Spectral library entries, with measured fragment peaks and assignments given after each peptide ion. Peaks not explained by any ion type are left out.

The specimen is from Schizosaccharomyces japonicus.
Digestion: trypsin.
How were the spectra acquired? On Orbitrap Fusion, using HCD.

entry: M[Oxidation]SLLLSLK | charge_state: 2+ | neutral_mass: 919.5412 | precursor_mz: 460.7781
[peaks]
129.102 Th, 6.0 "y1-H2O"
130.086 Th, 4.4 "y1-NH3"
147.112 Th, 14.1 "y1"
207.079 Th, 9.7 "a2"
227.175 Th, 4.7 "int. LL"
235.074 Th, 19.7 "b2"
260.196 Th, 11.2 "y2"
284.159 Th, 4.2 "b3-CH4SO"
296.196 Th, 14.3 "int. SLL-H2O"
314.207 Th, 8.1 "int. SLL"
320.163 Th, 3.7 "a3"
330.148 Th, 5.4 "b3-H2O"
347.228 Th, 42.2 "y3"
348.158 Th, 19.3 "b3"
378.254 Th, 14.2 "y7-H2O^2+"
427.288 Th, 4.5 "int. SLLL"
428.778 Th, 19.4 "precursor-CH4SO^2+"
442.302 Th, 5.1 "y4-H2O"
451.772 Th, 5.2 "precursor-H2O^2+"
452.266 Th, 12.3 "precursor-NH3^2+"
555.386 Th, 3.5 "y5-H2O"
573.396 Th, 100.0 "y5"
686.479 Th, 49.3 "y6"
755.501 Th, 6.6 "y7-H2O"
773.511 Th, 37.5 "y7"
Match probability: 99%

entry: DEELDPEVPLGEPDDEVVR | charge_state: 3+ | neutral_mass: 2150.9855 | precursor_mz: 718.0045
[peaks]
183.149 Th, 8.4 "int. PL-CO"
211.144 Th, 6.9 "int. PL"
227.102 Th, 11.0 "int. PE"
245.077 Th, 11.2 "b2"
268.165 Th, 7.2 "int. PLG"
326.171 Th, 12.0 "int. LDP"
342.130 Th, 7.8 "int. DPE"
374.120 Th, 18.2 "b3"
397.208 Th, 15.6 "int. PLGE"
415.206 Th, 27.3 "y7^2+"
502.297 Th, 6.8 "y4"
602.232 Th, 13.2 "b5"
613.306 Th, 50.2 "y11^2+"
617.328 Th, 10.4 "y5"
732.346 Th, 7.0 "y6"
828.327 Th, 17.1 "b7"
829.404 Th, 100.0 "y7"
927.394 Th, 38.4 "b8"
958.454 Th, 10.3 "y8"
1015.469 Th, 56.4 "y9"
1128.553 Th, 10.9 "y10"
1225.604 Th, 41.1 "y11"
Match probability: 99%

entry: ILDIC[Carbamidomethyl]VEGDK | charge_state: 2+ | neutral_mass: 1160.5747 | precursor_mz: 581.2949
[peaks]
199.181 Th, 22.1 "a2"
227.176 Th, 9.8 "b2"
319.163 Th, 4.5 "y3"
342.202 Th, 10.3 "b3"
448.202 Th, 7.1 "y4"
547.271 Th, 8.0 "y5"
707.302 Th, 24.5 "y6"
820.388 Th, 17.7 "y7"
935.413 Th, 100.0 "y8"
1048.496 Th, 25.2 "y9"
Match probability: 99%

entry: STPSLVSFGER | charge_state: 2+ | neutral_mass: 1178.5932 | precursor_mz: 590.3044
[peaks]
161.092 Th, 9.0 "a2"
175.118 Th, 5.8 "y1"
185.092 Th, 7.7 "int. PS"
189.087 Th, 8.9 "b2"
280.166 Th, 12.1 "int. PSL-H2O"
298.176 Th, 16.8 "int. PSL"
361.184 Th, 7.1 "y3"
397.246 Th, 6.1 "int. PSLV"
468.245 Th, 4.4 "b5-H2O"
487.263 Th, 7.3 "y9-H2O^2+"
496.264 Th, 100.0 "y9^2+"
508.254 Th, 8.6 "y4"
581.303 Th, 6.5 "precursor-H2O^2+"
595.284 Th, 65.5 "y5"
694.354 Th, 64.5 "y6"
807.434 Th, 36.5 "y7"
894.466 Th, 53.6 "y8"
991.517 Th, 61.5 "y9"
Match probability: 99%

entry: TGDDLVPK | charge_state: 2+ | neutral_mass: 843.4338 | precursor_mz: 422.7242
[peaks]
129.102 Th, 9.5 "y1-H2O"
131.082 Th, 15.1 "a2"
147.112 Th, 10.3 "y1"
159.076 Th, 22.6 "b2"
226.155 Th, 13.7 "y2-H2O"
244.165 Th, 100.0 "y2"
288.081 Th, 9.6 "int. GDD"
344.147 Th, 14.5 "int. DDL"
389.129 Th, 8.7 "b4"
401.167 Th, 11.9 "int. GDDL"
456.319 Th, 8.2 "y4"
484.201 Th, 8.4 "b5-H2O"
571.344 Th, 12.6 "y5"
686.372 Th, 20.8 "y6"
743.394 Th, 34.2 "y7"
Match probability: 99%

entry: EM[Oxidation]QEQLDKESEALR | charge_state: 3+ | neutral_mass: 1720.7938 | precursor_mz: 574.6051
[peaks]
175.118 Th, 8.5 "y1"
259.074 Th, 29.7 "b2-H2O"
359.241 Th, 14.9 "y3"
387.133 Th, 17.1 "b3-H2O"
416.730 Th, 20.0 "y7^2+"
474.243 Th, 19.8 "y8^2+"
488.283 Th, 15.7 "y4"
516.175 Th, 15.5 "b4-H2O"
521.780 Th, 7.7 "y9-H2O^2+"
530.785 Th, 27.9 "y9^2+"
585.811 Th, 20.3 "y10-H2O^2+"
586.304 Th, 39.4 "y10-NH3^2+"
594.814 Th, 22.1 "y10^2+"
650.329 Th, 28.1 "y11-H2O^2+"
659.337 Th, 37.4 "y11^2+"
704.357 Th, 49.5 "y6"
714.358 Th, 30.7 "y12-H2O^2+"
714.854 Th, 100.0 "y12-NH3^2+"
723.366 Th, 63.7 "y12^2+"
832.453 Th, 16.5 "y7"
947.478 Th, 18.1 "y8"
Match probability: 99%